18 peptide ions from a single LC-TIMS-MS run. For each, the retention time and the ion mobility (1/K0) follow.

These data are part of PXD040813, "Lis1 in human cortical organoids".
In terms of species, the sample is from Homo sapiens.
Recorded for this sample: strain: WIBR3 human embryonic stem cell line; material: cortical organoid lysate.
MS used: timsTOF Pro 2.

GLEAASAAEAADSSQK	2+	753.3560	23.3	1.048
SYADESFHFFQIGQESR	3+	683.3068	61.6	0.815
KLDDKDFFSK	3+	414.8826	24.6	0.715
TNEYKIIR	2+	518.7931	14.0	0.838
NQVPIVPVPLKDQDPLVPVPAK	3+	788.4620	66.9	0.903
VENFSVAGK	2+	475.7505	19.7	0.769
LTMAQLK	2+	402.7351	25.3	0.741
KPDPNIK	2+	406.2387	3.6	0.757
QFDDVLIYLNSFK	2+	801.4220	87.1	1.026
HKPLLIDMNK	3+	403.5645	26.6	0.715
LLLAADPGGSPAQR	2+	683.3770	38.1	0.946
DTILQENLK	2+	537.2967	37.9	0.837
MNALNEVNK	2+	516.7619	18.3	0.827
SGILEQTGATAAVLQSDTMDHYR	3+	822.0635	59.3	0.985
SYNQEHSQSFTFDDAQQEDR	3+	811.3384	31.7	0.879
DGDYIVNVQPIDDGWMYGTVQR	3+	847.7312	78.3	1.002
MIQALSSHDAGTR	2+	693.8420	17.5	0.974
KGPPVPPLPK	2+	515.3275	26.5	0.902